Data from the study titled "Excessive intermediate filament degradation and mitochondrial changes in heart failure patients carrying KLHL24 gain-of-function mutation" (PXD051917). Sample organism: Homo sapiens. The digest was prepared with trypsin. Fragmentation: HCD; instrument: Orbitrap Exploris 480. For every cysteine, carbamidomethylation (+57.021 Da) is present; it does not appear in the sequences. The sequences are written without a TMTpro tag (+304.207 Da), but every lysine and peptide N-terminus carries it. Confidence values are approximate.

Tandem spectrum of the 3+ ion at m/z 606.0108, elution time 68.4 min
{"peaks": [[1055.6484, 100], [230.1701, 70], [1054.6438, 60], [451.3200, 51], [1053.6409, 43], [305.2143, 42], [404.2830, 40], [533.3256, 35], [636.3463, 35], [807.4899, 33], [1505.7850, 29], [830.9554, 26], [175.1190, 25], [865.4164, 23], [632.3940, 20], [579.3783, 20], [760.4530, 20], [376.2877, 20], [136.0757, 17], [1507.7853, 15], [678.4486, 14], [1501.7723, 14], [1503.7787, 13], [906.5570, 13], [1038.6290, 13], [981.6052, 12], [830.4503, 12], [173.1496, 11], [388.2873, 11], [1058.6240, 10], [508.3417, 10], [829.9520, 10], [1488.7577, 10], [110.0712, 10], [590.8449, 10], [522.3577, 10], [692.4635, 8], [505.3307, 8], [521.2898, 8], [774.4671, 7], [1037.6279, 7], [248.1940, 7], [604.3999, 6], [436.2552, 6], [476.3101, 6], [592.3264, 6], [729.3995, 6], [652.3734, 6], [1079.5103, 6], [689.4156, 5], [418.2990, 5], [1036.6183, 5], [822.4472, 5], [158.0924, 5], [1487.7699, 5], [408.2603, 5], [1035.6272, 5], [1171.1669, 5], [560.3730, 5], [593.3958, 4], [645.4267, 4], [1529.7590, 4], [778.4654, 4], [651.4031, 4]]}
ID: KVDNDYNALR (0.99)
PTMs: only the fixed ones | Molecular formula: C67[13C]14H132N18[15N]4O24 | Intensity explained: 20% | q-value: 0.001 | Protein: Unconventional prefoldin RPB5 interactor 1 (URI1, O94763) | Location: 53-62 | Protein's organism: Homo sapiens | Order not fixed by the main ion series: V2-D3, Y6-N7, A8-L9
Labelled peaks: Y immonium 136.0757 | y1-NH3 158.0924 | y1 175.1190 | cleaved tag 305.2143 | b3++ 476.3101 | b4++ 533.3256 | b5++ 590.8449 | y5 636.3463 | b7++ 729.3995 | y7 865.4164 | y9 1079.5103